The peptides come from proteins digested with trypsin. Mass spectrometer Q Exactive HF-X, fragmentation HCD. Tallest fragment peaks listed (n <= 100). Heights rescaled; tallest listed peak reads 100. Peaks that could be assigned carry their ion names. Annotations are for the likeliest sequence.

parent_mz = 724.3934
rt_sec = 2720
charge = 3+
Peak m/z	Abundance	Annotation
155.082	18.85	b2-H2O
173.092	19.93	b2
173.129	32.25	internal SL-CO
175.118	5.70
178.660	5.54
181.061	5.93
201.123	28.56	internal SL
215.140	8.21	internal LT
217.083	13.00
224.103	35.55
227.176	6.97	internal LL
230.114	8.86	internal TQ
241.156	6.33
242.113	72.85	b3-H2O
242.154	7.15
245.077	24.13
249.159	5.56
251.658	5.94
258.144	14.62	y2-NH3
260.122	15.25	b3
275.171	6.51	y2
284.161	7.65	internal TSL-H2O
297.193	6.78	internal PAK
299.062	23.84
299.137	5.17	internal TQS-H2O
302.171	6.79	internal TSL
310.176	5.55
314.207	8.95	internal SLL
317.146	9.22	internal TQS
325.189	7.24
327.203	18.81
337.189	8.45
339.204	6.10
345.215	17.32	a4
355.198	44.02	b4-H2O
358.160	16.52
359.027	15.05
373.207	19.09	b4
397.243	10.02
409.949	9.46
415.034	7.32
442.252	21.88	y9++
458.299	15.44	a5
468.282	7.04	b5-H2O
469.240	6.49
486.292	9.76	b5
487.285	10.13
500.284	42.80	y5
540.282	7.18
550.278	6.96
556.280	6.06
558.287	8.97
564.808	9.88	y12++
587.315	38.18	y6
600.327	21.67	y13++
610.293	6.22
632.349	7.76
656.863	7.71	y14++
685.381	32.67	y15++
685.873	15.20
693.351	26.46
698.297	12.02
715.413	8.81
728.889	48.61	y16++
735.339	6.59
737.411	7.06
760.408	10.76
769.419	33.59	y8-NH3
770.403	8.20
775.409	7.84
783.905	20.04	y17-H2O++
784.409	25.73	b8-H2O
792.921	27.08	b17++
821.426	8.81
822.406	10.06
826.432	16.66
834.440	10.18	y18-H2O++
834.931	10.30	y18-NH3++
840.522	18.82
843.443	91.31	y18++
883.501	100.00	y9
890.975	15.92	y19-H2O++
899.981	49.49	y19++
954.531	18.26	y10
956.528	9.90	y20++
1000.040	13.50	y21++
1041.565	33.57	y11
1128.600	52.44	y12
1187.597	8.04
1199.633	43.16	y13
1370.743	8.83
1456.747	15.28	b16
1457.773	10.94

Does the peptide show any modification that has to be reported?
Nope.

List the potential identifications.
ATSLLTQSGLASSAPAKSPGAQK
How sure: confident

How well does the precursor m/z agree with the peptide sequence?
The calculated m/z equals 724.3937; accordingly, the error equals -0.5 ppm.

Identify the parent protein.
Ribosomal L1 domain-containing protein 1 (Rsl1d1, Q8BVY0), residues 309 to 331.

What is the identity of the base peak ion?
Peak at m/z 883.501, assigned y9: the last 9 residues (PAKSPGAQK), charge 1+.